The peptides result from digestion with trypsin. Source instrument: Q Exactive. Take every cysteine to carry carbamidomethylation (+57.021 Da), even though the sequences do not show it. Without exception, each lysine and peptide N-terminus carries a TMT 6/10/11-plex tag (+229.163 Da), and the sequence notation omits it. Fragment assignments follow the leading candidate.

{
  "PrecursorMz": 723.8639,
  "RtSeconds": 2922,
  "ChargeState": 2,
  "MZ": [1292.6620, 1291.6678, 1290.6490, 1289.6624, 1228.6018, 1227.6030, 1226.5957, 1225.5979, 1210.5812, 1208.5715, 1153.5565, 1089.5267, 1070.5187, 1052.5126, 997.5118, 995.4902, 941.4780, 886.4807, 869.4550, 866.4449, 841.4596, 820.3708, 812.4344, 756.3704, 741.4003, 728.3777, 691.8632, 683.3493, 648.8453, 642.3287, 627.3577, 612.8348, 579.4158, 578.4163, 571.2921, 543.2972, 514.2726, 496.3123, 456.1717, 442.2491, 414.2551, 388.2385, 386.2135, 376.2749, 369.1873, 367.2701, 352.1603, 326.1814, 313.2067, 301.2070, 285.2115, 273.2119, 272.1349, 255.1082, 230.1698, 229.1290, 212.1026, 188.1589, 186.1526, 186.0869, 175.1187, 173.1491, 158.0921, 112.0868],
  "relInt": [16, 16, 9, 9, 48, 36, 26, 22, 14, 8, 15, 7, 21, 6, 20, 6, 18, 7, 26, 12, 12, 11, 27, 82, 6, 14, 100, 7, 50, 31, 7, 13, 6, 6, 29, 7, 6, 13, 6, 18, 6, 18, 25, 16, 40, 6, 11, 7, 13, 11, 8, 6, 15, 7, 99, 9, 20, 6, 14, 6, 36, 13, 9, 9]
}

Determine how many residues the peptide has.
10 residues in total.

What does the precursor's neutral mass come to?
1445.713 Da, calculated as (m/z − 1.00728) × 2.

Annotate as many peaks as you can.
y1: 175.1187
y3: 386.2135
y4: 514.2726
y5: 627.3577
y6: 741.4003
y7: 812.4344
y8: 941.4780
y9: 1070.5187
b5: 820.3708
y1-NH3: 158.0921
y2-NH3: 272.1349
y3-NH3: 369.1873
y9-H2O: 1052.5126
b2-CH4SO: 442.2491
b3-CH4SO: 571.2921
b4-CH4SO: 642.3287
b5-CH4SO: 756.3704
b6-CH4SO: 869.4550
b7-CH4SO: 997.5118
parent-CH4SO(2+): 691.8632
imm R-NH3: 112.0868
intact tag: 230.1698

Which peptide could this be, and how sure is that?
M(+15.99)EEANIQPNR, very strong

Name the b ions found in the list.
b5.

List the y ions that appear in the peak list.
y1, y3, y4, y5, y6, y7, y8 and y9.

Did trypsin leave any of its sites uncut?
No.

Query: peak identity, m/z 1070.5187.
m/z 1070.5187 is due to y9, that is, the last 9 residues (EEANIQPNR), charge 1+.